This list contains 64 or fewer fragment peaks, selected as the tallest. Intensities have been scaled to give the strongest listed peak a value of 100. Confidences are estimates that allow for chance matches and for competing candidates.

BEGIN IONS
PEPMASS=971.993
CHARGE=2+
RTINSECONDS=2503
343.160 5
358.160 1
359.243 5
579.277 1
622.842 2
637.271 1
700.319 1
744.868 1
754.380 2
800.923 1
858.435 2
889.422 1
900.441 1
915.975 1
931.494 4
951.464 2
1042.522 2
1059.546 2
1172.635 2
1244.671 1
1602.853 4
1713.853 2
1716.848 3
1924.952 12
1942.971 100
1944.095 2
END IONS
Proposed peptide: LNDLEDALQQ[+0.9840]AKEDLAR - probable
PTMs: deamidation on Q10; Molecular formula: C81H135N23O32; Calculated monoisotopic mass: 1941.9643 Da; Share of listed intensity explained: 15%; Backbone bonds with an ion: 7 of 16; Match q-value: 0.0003; Protein match: Keratin, type II cytoskeletal 1 (KRT1, P04264); Position in protein: 444-460; Species: Homo sapiens; Precursor neutral mass: 1941.971 Da; Residues the ladder does not order: L1-N2, L4-D6, Q10-D14, L15-R17
Explained peaks: 343.160 is b3, 359.243 is y3, 700.319 is b6, 800.923 is y14(2+), 858.435 is y15(2+), 931.494 is y8, 1042.522 is y9-NH3, 1059.546 is y9, 1172.635 is y10

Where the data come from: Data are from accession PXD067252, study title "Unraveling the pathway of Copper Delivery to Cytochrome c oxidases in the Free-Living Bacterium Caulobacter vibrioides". Source species: Caulobacter vibrioides NA1000. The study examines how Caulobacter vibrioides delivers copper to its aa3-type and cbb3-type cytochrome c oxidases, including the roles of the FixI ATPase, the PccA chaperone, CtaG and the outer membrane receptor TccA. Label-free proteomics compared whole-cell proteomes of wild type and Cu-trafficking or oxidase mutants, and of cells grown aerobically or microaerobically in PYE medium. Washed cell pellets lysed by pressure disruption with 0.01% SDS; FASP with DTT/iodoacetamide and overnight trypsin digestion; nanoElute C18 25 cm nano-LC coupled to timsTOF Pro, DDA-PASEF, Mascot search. Experimental condition: strain: NA1000; material: whole cells. Proteins were cut into peptides with trypsin. Tandem mass spectra were obtained on timsTOF Pro.